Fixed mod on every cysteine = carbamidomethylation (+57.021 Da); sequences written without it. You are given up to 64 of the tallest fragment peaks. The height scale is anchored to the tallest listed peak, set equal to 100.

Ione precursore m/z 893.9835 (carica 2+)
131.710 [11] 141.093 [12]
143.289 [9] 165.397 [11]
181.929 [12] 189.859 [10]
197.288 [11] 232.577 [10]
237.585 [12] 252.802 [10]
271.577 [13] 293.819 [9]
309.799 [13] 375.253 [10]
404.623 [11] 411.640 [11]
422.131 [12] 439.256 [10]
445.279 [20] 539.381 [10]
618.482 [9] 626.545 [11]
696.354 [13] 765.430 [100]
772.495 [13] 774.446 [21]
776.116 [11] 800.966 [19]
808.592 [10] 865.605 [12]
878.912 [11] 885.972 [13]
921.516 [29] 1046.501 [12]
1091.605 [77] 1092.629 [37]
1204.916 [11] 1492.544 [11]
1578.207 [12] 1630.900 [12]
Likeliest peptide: EGAPLK[Succinyl]GLFSIEGLQK - strong, 90%
Calculated monoisotopic mass: 1785.9513 Da
Precursor error: +0.7 ppm
Matched intensity: 43%
Backbone bonds with an ion: 6 of 15
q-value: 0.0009
Protein's organism: Saccharomyces cerevisiae
Measured neutral mass: 1785.952 Da
Order taken from the database: E1-G2, P4-K6, G7-L8, S10-E12, G13-K16
Peak labels:
m/z 445.279: y4
m/z 774.446: y7
m/z 921.516: y8
m/z 1091.605: y10
m/z 765.430: y13^2
m/z 800.966: y14^2
m/z 696.354: b6
m/z 439.256: int PLK[Succinyl]

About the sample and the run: Material from Saccharomyces cerevisiae was analysed. The study maps lysine succinylation of proteins in purified mitochondria of Saccharomyces cerevisiae. Mitoplasts from wild type and an LSC1 deletion strain (succinyl-CoA ligase subunit) were analysed in biological triplicates, with anti-succinyllysine enrichment and a protein background aliquot. Recorded for this sample: material: mitochondria (mitoplasts); genotype: wild type; extract: anti-succinyllysine enrichment. Proteins were digested with trypsin. The measurements used LTQ Orbitrap Elite as the mass spectrometer and HCD for fragmentation.